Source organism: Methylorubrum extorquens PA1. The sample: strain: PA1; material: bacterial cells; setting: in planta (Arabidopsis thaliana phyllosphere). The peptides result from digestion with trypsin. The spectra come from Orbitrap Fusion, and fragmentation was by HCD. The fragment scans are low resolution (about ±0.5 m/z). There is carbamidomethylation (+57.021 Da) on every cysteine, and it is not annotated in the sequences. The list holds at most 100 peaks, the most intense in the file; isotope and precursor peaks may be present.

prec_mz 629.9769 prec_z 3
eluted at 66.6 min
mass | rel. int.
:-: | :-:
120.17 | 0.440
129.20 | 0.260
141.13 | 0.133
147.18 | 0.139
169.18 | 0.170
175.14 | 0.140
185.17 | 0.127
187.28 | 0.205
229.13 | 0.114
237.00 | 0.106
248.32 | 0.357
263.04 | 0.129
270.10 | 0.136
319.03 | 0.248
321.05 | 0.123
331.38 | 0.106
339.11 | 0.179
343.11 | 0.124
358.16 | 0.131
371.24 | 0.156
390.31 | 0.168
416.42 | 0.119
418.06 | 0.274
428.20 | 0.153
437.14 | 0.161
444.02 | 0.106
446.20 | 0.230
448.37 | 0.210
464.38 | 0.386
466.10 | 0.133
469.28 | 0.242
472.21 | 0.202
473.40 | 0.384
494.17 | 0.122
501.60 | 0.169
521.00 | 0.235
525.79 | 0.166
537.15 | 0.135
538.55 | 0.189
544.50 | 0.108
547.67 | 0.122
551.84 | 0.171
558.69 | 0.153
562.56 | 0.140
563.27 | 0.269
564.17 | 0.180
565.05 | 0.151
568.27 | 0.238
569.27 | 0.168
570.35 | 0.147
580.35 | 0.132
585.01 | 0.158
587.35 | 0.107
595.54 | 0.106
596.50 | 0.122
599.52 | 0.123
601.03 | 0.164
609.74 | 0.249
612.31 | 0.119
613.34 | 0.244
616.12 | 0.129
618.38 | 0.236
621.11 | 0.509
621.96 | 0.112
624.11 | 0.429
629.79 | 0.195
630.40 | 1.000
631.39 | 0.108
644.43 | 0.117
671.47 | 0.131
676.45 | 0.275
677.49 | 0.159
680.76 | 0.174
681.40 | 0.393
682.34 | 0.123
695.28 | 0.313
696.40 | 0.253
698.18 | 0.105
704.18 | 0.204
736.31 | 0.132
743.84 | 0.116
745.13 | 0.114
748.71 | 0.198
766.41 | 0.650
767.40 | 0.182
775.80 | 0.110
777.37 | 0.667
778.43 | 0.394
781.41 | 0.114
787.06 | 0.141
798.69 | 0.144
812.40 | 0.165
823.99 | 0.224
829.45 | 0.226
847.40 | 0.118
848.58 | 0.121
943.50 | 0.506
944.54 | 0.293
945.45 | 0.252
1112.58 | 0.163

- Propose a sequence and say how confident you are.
  MIDHALFDPATIDAETK (confidence 99%)

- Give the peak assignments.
  immonium F = 120.17, y1 = 147.18, y2 = 248.32, y4 = 448.37, b8^2 = 472.21, y9^2 = 473.40, b9^2 = 521.00, y5 = 563.27, b5 = 568.27, parent-H2O^3 = 624.11, y6 = 676.45, y6+i = 677.49, b6 = 681.40, b6+i = 682.34, y7 = 777.37, y7+i = 778.43, y8 = 848.58, b8 = 943.50, b8+i = 944.54

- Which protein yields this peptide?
  Putative lipase/esterase (TK0001_2585, A0A1P8QSG2), residues 1 to 17 (other genes whose proteins hold it: 1).